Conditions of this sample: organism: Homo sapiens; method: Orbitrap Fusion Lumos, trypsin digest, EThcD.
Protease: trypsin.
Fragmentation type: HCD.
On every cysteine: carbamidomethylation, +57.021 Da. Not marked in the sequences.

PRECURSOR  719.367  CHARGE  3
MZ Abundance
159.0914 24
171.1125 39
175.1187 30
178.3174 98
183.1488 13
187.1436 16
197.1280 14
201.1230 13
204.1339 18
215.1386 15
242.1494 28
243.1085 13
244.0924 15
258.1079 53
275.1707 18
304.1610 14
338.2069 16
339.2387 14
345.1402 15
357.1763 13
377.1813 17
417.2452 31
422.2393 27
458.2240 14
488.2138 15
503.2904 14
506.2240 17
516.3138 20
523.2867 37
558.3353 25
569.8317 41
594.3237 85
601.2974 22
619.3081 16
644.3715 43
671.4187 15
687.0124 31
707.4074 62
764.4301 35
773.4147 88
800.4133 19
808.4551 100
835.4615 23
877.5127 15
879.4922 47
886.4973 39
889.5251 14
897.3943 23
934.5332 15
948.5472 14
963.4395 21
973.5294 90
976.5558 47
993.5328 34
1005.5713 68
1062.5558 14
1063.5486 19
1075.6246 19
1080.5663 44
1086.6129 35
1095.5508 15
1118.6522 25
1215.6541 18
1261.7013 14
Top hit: AADFTLTAGDLSNATLATFAGK
Reliability: 0.99
Alternatives: nothing close
Mods: none; Formula: C95H150N24O33; Calculated monoisotopic mass: 2155.0797 Da; Explained intensity: 37%; Cleavages seen: 14 of 21; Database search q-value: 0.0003; Observed mass: 2155.079 Da
Peak identities: y2 (204.1339), AGD internal (244.0924), b3 (258.1079), y3 (275.1707), TAGD internal (345.1402), AGDL internal (357.1763), TFAG internal (377.1813), y4 (422.2393), b5-18 (488.2138), b5 (506.2240), y5 (523.2867), y6 (594.3237), b6-18 (601.2974), b6 (619.3081), y7 (707.4074), y8 (808.4551), y9 (879.4922), b10 (963.4395), y10 (993.5328), y11-18 (1062.5558), y11-17 (1063.5486), y11 (1080.5663)
Probably mixed in: AVAPLKPAADAIQLDSTELSIEQVLER, charge 4, m/z 720.15; its peaks: b2 (171.1125), y1 (175.1187), b3 (242.1494), y2 (304.1610), y3 (417.2452), y4 (516.3138), y5 (644.3715), y6 (773.4147), y7 (886.4973), b10 (934.5332), y8 (973.5294), b11 (1005.5713), y9 (1086.6129), b12 (1118.6522), y10 (1215.6541)